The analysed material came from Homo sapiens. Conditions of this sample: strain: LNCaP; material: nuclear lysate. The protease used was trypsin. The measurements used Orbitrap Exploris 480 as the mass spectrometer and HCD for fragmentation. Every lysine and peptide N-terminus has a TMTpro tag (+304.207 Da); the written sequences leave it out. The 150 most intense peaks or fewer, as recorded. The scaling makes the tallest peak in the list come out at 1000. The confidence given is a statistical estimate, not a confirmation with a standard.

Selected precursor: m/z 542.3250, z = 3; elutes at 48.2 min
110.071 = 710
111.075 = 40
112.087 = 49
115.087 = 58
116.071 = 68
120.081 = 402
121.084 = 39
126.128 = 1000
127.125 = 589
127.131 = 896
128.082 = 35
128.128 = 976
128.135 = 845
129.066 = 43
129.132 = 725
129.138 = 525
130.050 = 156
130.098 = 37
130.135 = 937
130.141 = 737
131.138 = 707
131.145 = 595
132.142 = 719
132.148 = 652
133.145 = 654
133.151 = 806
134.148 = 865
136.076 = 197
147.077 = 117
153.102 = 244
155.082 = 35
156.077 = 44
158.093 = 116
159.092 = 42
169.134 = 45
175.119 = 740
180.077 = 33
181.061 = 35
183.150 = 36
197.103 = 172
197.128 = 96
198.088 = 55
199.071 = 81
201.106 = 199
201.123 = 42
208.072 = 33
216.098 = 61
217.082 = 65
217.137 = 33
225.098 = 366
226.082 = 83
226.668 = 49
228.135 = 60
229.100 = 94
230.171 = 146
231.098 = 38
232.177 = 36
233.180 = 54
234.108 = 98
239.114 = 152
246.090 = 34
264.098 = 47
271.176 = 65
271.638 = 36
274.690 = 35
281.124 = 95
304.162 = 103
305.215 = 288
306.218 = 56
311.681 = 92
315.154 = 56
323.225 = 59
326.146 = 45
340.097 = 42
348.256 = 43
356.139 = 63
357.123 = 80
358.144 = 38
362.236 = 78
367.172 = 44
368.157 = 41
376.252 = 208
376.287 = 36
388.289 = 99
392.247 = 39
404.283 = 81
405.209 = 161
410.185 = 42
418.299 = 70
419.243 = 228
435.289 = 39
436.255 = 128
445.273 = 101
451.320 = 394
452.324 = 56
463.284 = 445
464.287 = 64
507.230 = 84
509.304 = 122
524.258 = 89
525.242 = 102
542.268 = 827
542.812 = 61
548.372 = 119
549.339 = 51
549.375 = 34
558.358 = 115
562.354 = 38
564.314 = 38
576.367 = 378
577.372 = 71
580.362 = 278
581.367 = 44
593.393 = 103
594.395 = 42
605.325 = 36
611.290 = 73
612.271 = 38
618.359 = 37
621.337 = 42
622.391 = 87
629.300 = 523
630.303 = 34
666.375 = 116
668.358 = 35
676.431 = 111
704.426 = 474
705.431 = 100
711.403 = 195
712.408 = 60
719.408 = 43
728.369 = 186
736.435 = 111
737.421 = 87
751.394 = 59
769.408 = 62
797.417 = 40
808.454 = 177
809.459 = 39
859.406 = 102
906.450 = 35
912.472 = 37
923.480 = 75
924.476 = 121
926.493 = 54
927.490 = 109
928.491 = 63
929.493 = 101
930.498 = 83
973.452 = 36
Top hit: ASLQLPMEK (high)
PTMs: only the fixed ones
Elemental formula: C60[13C]14H127N13[15N]4O20S
Theoretical neutral mass: 1623.9515 Da
Bonds covered: 8 of 8
Organism: Homo sapiens
Residues whose order the peaks leave open: none
Assignments: 126.128 -> reporter, 127.125 -> reporter, 127.131 -> reporter, 128.128 -> reporter, 128.135 -> reporter, 129.132 -> reporter, 129.138 -> reporter, 130.135 -> reporter, 130.141 -> reporter, 131.138 -> reporter, 131.145 -> reporter, 132.142 -> reporter, 132.148 -> reporter, 133.145 -> reporter, 133.151 -> reporter, 134.148 -> reporter, 305.215 -> tag ion, 306.218 -> tag ion iso1, 348.256 -> a1, 358.144 -> int. PME, 376.252 -> b1, 435.289 -> a2, 445.273 -> b2-H2O, 451.320 -> y1, 452.324 -> y1 iso1, 463.284 -> b2, 464.287 -> b2 iso1, 548.372 -> a3, 549.375 -> a3 iso1, 558.358 -> b3-H2O, 562.354 -> y2-H2O, 576.367 -> b3, 577.372 -> b3 iso1, 580.362 -> y2, 581.367 -> y2 iso1, 676.431 -> a4, 704.426 -> b4, 705.431 -> b4 iso1, 711.403 -> y3, 712.408 -> y3 iso1, 808.454 -> y4, 809.459 -> y4 iso1